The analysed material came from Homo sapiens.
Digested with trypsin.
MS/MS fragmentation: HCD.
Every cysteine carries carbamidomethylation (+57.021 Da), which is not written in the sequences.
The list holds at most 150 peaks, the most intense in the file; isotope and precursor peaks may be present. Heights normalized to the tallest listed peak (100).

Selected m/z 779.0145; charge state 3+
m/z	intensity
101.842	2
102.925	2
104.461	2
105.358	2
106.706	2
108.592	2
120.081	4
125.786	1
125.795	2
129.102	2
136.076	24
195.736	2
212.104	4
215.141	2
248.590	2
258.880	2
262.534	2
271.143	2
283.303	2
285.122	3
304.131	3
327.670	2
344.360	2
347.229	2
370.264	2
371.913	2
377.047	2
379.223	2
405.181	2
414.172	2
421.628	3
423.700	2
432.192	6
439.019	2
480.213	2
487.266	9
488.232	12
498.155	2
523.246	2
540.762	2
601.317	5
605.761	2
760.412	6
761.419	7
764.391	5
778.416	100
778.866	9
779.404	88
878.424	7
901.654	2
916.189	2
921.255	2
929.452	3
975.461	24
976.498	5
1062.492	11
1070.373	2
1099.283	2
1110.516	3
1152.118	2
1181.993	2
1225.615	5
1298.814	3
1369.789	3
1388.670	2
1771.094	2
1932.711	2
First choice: [Acetyl]-FNKNNEGTYYSPNYNPQSR
Estimated probability: 90%
Runners-up: -
Theoretical neutral mass: 2334.0301 Da
Intensity explained: 25%
Source protein: Ceruloplasmin (CP, P00450)
Position in protein: 482-500
Protein's organism: Homo sapiens
Measured neutral mass: 2334.022 Da
Peak annotations: 975.46 -> y8, 136.08 -> immonium Y, 488.23 -> y8++, 1062.49 -> y9, 487.27 -> y4, 878.42 -> y7, 601.32 -> y5, 212.10 -> internal PN, 120.08 -> immonium F, 304.13 -> b2, 523.25 -> y9-NH3++